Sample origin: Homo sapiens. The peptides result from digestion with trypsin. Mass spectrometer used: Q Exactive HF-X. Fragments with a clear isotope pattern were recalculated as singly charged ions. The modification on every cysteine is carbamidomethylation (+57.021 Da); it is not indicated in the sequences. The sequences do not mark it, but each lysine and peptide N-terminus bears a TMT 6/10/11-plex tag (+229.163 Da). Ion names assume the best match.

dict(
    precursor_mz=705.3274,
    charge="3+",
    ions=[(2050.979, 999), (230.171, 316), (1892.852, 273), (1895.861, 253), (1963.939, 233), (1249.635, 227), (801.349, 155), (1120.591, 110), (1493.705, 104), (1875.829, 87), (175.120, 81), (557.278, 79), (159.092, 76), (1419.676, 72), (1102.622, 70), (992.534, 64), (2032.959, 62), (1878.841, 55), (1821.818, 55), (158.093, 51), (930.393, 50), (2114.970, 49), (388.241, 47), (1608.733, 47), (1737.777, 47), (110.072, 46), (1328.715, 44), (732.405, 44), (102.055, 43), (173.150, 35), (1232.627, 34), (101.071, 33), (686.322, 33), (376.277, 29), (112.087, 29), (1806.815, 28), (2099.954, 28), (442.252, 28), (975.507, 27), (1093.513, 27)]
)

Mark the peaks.
y1+ +R at 175.120, y6+ at 992.534, y7+ +Q at 1120.591, y8+ +E at 1249.635, y10+ +ED at 1493.705, y11+ +D at 1608.733, y12+ +E at 1737.777, y1-NH3+ at 158.093, y4-NH3+ at 732.405, y6-NH3+ at 975.507, b2-CH4SO+ at 442.252, b3-CH4SO+ at 557.278, b4-CH4SO+ at 686.322, b5-CH4SO+ at 801.349, b6-CH4SO+ at 930.393, imm. Q at 101.071, imm. E at 102.055, imm. R-NH3 at 112.087, imm. W at 159.092, intact tag at 230.171

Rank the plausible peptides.
1. M[Oxidation]EDEDEQGWCKGR (confidence 0.99)

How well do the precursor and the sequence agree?
The error is -0.3 ppm, given a calculated m/z of 705.3276.